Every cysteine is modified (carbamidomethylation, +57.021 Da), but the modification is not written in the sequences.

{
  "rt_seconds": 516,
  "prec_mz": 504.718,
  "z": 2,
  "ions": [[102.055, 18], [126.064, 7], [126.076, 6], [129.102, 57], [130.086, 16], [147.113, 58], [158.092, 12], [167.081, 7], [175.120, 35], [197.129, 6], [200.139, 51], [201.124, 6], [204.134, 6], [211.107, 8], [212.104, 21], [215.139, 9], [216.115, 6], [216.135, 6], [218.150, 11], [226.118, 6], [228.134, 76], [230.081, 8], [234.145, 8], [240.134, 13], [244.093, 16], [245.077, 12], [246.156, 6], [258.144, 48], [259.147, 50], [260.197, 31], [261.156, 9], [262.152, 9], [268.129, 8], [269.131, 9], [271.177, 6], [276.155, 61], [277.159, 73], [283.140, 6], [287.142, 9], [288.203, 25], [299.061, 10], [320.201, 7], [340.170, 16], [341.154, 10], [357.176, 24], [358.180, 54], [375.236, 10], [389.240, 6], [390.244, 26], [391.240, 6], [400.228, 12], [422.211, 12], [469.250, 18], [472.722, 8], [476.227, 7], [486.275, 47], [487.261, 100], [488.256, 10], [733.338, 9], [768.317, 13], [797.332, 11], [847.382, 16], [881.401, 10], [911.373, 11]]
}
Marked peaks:
m/z 147.113: y1 +K
m/z 234.145: y2 +S
m/z 797.332: y7
m/z 911.373: y8 +N
m/z 212.104: b2 +PN
m/z 283.140: b3 +A
m/z 129.102: y1-H2O
m/z 130.086: y1-NH3
m/z 216.135: y2-H2O
m/z 733.338: y7-CH4SO
m/z 847.382: y8-CH4SO
m/z 472.722: precursor-CH4SO++
m/z 102.055: imm(E)
Call: PNAEDM[Oxidation]TSK [0.75]

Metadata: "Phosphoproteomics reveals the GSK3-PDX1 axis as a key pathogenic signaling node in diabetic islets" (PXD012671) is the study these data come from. The study covers Homo sapiens and Mus musculus. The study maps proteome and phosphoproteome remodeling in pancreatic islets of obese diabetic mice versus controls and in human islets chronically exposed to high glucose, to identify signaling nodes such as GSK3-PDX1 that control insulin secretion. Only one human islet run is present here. The protein sample was treated with trypsin for digestion. Note that the data were acquired on Q Exactive with HCD fragmentation.